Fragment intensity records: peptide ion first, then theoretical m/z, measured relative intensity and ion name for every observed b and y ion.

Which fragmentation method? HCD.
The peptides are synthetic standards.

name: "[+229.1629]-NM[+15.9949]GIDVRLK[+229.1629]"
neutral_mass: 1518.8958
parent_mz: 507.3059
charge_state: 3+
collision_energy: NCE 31
ms2:
  372.768: 1000  # y4++
  376.276: 20  # y1+
  489.360: 30  # y2+
  776.381: 130  # b5+

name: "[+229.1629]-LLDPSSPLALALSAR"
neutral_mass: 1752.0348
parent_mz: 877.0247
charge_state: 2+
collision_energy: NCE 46
ms2:
  175.119: 430  # y1+
  246.156: 80  # y2+
  333.188: 80  # y3+
  343.254: 840  # b1+
  446.272: 80  # y4+
  456.338: 280  # b2+
  517.309: 90  # y5+
  571.365: 1000  # b3+
  630.393: 70  # y6+
  701.430: 70  # y7+
  755.450: 80  # b5+
  842.482: 250  # b6+
  911.567: 130  # y9+
  939.535: 10  # b7+
  998.599: 50  # y10+
  1052.619: 40  # b8+
  1085.631: 50  # y11+
  1123.656: 60  # b9+
  1182.684: 780  # y12+
  1297.711: 10  # y13+
  1410.795: 10  # y14+

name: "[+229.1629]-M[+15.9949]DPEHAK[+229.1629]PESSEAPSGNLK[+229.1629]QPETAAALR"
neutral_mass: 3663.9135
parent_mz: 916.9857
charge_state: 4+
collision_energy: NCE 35
ms2:
  175.119: 533  # y1+
  377.206: 67  # b1+
  492.233: 533  # b2+
  501.314: 67  # y5+
  602.362: 267  # y6+
  642.345: 533  # b7++
  657.391: 133  # y10++
  713.933: 67  # y11++
  718.328: 67  # b4+
  828.457: 800  # y8+
  855.387: 133  # b5+
  891.507: 467  # y15++
  906.946: 133  # b12++
  927.026: 333  # y16++
  942.464: 133  # b13++
  946.495: 133  # b20+++
  956.516: 333  # y9+
  983.205: 133  # y24+++
  991.547: 133  # y17++
  1035.063: 67  # y18++
  1058.570: 533  # y26+++
  1078.579: 200  # y19++
  1164.275: 67  # b27+++
  1191.627: 1000  # y21++
  1313.774: 133  # y10+
  1509.777: 133  # b9+

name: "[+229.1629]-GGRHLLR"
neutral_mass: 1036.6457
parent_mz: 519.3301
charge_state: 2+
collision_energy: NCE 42
ms2:
  175.119: 1000  # y1+
  287.192: 70  # b1+
  288.203: 80  # y2+
  319.190: 110  # b4++
  344.213: 30  # b2+
  375.732: 110  # b5++
  376.238: 60  # y6++
  401.287: 60  # y3+
  432.274: 110  # b6++
  500.314: 150  # b3+
  538.346: 170  # y4+
  637.373: 40  # b4+
  694.447: 10  # y5+
  750.457: 60  # b5+

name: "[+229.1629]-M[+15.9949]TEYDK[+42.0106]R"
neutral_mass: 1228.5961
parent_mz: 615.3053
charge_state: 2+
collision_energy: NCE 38
ms2:
  175.119: 160  # y1+
  345.224: 1000  # y2+
  377.206: 30  # b1+
  460.251: 10  # y3+
  478.253: 10  # b2+
  607.296: 40  # b3+
  623.315: 50  # y4+
  752.357: 120  # y5+
  853.405: 60  # y6+
  885.386: 60  # b5+

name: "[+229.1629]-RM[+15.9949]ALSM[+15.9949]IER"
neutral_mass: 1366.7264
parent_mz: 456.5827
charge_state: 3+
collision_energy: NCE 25
ms2:
  175.119: 1000  # y1+
  193.639: 91  # b1++
  267.157: 182  # b2++
  417.246: 91  # y3+
  476.251: 182  # b6++
  532.793: 182  # b7++
  597.315: 545  # b8++
  651.313: 273  # y5+

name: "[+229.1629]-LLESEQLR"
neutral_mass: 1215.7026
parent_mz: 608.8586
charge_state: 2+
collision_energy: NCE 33
ms2:
  175.119: 990  # y1+
  288.203: 120  # y2+
  343.254: 660  # b1+
  416.262: 340  # y3+
  456.338: 310  # b2+
  585.381: 510  # b3+
  632.336: 500  # y5+
  672.413: 300  # b4+
  761.379: 250  # y6+
  801.456: 700  # b5+
  874.463: 780  # y7+
  929.514: 1000  # b6+
  1042.598: 430  # b7+

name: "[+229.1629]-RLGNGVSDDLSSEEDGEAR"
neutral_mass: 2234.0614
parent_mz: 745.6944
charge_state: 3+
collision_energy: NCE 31
ms2:
  175.119: 120  # y1+
  193.639: 20  # b1++
  246.156: 260  # y2+
  335.714: 20  # b4++
  364.224: 40  # b5++
  386.271: 10  # b1+
  413.758: 80  # b6++
  432.220: 290  # y4+
  457.274: 50  # b7++
  514.788: 490  # b8++
  547.247: 100  # y5+
  572.301: 1000  # b9++
  628.843: 210  # b10++
  672.359: 180  # b11++
  676.290: 110  # y6+
  715.875: 90  # b12++
  727.441: 20  # b5+
  780.397: 130  # b13++
  805.332: 100  # y7+
  826.510: 30  # b6+
  844.918: 80  # b14++
  892.364: 210  # y8+
  902.432: 360  # b15++
  930.942: 40  # b16++
  979.396: 360  # y9+
  995.464: 250  # b17++
  1028.569: 30  # b8+
  1030.982: 70  # b18++
  1092.480: 240  # y10+
  1143.596: 80  # b9+
  1207.507: 180  # y11+
  1256.680: 20  # b10+
  1322.534: 40  # y12+
  1343.712: 10  # b11+
  1409.566: 70  # y13+

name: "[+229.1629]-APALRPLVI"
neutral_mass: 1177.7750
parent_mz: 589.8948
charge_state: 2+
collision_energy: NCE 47
ms2:
  132.102: 40  # y1+
  231.170: 220  # y2+
  299.208: 100  # y5++
  301.207: 840  # b1+
  355.750: 70  # y6++
  369.745: 160  # b5++
  398.260: 110  # b2+
  418.271: 40  # b6++
  441.307: 240  # y4+
  469.297: 1000  # b3+
  474.813: 40  # b7++
  582.381: 250  # b4+
  597.408: 60  # y5+
  710.492: 30  # y6+
  781.529: 30  # y7+
  878.582: 250  # y8+

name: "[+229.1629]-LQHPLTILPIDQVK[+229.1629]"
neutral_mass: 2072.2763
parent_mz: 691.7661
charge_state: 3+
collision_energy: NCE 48
ms2:
  304.690: 400  # b3++
  343.254: 340  # b1+
  353.216: 140  # b4++
  376.276: 410  # y1+
  409.758: 120  # b5++
  460.282: 40  # b6++
  471.313: 1000  # b2+
  475.344: 180  # y2+
  603.403: 150  # y3+
  608.372: 990  # b3+
  705.424: 10  # b4+
  718.430: 110  # y4+
  818.509: 20  # b5+
  831.514: 30  # y5+
  928.567: 60  # y6+

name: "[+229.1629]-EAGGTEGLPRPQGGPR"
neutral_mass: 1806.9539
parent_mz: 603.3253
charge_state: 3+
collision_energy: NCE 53
ms2:
  175.119: 670  # y1+
  272.172: 180  # y2+
  306.167: 70  # y6++
  329.193: 140  # y3+
  359.213: 1000  # b1+
  386.215: 340  # y4+
  430.250: 540  # b2+
  432.744: 70  # y8++
  487.271: 530  # b3+
  514.273: 170  # y5+
  517.796: 120  # y10++
  544.293: 730  # b4+
  582.318: 20  # y11++
  599.325: 40  # b10++
  611.326: 980  # y6+
  645.341: 450  # b5+
  725.381: 50  # y15++
  774.383: 310  # b6+
  831.405: 390  # b7+
  864.480: 30  # y8+
  944.489: 40  # b8+

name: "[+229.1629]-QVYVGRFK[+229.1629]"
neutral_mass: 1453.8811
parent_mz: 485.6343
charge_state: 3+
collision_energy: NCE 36
ms2:
  120.081: 167  # imm. F
  262.176: 42  # y2++
  340.226: 42  # y3++
  358.229: 604  # b1+
  368.737: 62  # y4++
  376.276: 583  # y1+
  418.271: 42  # y5++
  457.297: 1000  # b2+
  466.779: 354  # b6++
  499.803: 167  # y6++
  523.344: 729  # y2+
  540.314: 42  # b7++
  549.337: 854  # y7++
  620.361: 771  # b3+
  719.429: 792  # b4+
  736.467: 62  # y4+
  776.450: 104  # b5+
  835.535: 42  # y5+
  998.598: 83  # y6+
  1097.667: 83  # y7+